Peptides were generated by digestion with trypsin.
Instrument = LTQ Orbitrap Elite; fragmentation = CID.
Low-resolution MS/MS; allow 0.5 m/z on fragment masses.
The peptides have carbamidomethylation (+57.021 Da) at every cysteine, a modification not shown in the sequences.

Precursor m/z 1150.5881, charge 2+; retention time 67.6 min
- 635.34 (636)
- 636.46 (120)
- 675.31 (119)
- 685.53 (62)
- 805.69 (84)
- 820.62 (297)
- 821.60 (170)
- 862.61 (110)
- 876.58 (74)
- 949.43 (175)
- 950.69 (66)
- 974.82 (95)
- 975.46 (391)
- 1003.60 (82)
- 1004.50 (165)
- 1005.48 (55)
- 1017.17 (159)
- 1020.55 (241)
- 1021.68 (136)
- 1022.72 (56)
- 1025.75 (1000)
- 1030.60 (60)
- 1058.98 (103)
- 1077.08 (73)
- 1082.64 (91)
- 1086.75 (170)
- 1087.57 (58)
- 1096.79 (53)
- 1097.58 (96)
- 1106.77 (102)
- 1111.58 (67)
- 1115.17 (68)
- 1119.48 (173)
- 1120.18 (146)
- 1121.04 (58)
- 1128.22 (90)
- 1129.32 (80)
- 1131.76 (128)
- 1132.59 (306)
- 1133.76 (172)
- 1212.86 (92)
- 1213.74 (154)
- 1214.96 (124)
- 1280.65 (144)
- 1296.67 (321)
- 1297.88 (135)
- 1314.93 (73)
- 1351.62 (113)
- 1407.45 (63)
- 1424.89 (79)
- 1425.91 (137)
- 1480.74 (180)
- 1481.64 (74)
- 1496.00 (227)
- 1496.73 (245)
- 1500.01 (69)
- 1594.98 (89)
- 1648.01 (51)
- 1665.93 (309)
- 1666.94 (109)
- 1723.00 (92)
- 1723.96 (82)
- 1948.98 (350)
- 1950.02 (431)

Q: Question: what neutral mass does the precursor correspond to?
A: It is 2299.162 Da, since (m/z − 1.00728) × 2 gives that value.

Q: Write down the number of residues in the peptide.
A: 20 residues long.

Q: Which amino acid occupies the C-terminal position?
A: Arginine [R].

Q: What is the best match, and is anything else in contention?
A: HLTPEQVAQFEAEGKPYTVR
ID confidence: 0.99

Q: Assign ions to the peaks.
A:
635.34 y5
636.46 y5 iso1
820.62 y7
821.60 y7 iso1
876.58 b8
949.43 y8
975.46 y17^2+
1003.60 y9-17
1004.50 b9
1005.48 b9 iso1
1020.55 y9
1021.68 y9 iso1
1025.75 y18^2+
1132.59 y10-17
1133.76 y10-17 iso1
1280.65 b11
1296.67 y11
1351.62 b12
1424.89 y12
1480.74 b13
1481.64 b13 iso1
1594.98 y14
1648.01 b15-18
1665.93 b15
1666.94 b15 iso1
1723.00 y15
1723.96 y15 iso1
1948.98 y17
1950.02 y17 iso1

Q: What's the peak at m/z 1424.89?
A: m/z 1424.89 is y12: the last 12 residues (QFEAEGKPYTVR), charge 1+.

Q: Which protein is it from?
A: Glutamate--tRNA ligase (gltX, A0A7V9Z9Y7), residues 138 to 157.